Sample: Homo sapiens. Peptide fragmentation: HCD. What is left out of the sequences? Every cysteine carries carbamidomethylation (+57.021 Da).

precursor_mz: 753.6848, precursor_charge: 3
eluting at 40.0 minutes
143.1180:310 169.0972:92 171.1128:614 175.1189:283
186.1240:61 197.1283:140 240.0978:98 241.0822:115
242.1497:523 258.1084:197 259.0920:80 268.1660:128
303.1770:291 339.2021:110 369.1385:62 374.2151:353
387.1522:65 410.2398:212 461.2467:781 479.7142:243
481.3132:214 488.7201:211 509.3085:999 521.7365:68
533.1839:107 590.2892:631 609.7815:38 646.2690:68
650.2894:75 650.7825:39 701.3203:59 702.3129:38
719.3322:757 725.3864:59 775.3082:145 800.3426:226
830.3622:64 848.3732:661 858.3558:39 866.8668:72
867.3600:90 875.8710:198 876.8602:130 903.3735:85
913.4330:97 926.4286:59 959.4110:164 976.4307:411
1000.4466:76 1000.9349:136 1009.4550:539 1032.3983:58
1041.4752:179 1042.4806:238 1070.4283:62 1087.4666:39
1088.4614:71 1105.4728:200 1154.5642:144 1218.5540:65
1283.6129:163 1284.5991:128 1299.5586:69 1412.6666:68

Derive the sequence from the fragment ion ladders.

The precursor sits at m/z 753.6848 with charge 3+, so the neutral mass is 2258.033 Da.

y ladder, read from the C-terminal end, beginning with water plus a proton (19.018):
y1 175.1189: +156.1011 = R
y2 303.1770: +128.0581 = Q
y3 374.2151: +71.0381 = A
y4 461.2467: +87.0316 = S
y5 590.2892: +129.0425 = E
y6 719.3322: +129.0430 = E
y7 848.3732: +129.0410 = E
y8 976.4307: +128.0575 = Q
y9 1105.4728: +129.0421 = E
y10 1218.5540: +113.0812 = L/I
Taking the last y ion from MH+ leaves 1040.49 = an open gap

For the b series, read from the N-terminus and start from a proton (1.007):
b2 171.1128: +170.1055 = possibly A + V, or G + L/I
b3 242.1497: +71.0369 = A
b4 339.2021: +97.0524 = P
b5 410.2398: +71.0377 = A
b6 509.3085: +99.0687 = V
b8 725.3864: +216.0779 = possibly D + T, or E + S
b ion 1041.4752: +316.0888 = an open gap
b ion 1154.5642: +113.0890 = L/I
b ion 1283.6129: +129.0487 = E

Together the steps give {170.1055}APAV{216.0779}{316.0888}LEQEEESAQR, with each open stretch written as its mass. Leu and Ile weigh the same, so both are written L.

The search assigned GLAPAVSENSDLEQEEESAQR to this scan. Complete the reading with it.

GL weighs 170.106, for the gap of 170.1055.
SE weighs 216.075, for the gap of 216.0779.
NSD weighs 316.102, for the gap of 316.0888.
Peptide mass: 2258.030 Da (calculated).

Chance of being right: 99%
Peak labels: 509.3085 b(6), 461.2467 y(4), 719.3322 y(6), 848.3732 y(7), 590.2892 y(5), 171.1128 b(2), 1009.4550 y(18)(2+), 242.1497 b(3), 976.4307 y(8), 374.2151 y(3), 143.1180 a(2), 303.1770 y(2), 175.1189 y(1), 479.7142 y(8)-H2O(2+), 481.3132 a(6), 410.2398 b(5), 488.7201 y(8)(2+), 1105.4728 y(9), 875.8710 y(15)(2+), 258.1084 int(EQ), 1041.4752 b(11), 959.4110 y(8)-NH3, 1283.6129 b(13), 1154.5642 b(12), 1000.9349 y(18)-NH3(2+), 268.1660 int(PAV), 241.0822 int(EE-H2O), 339.2021 b(4), 240.0978 int(EQ-H2O), 169.0972 int(AP), 867.3600 y(15)-NH3(2+), 259.0920 int(EE), 1000.4466 y(18)-H2O(2+), 866.8668 y(15)-H2O(2+), 387.1522 int(EQE), 1218.5540 y(10), 830.3622 y(7)-H2O, 369.1385 int(EQE-H2O), 701.3203 y(6)-H2O, 725.3864 b(8), 1087.4666 y(9)-H2O, 609.7815 y(10)(2+)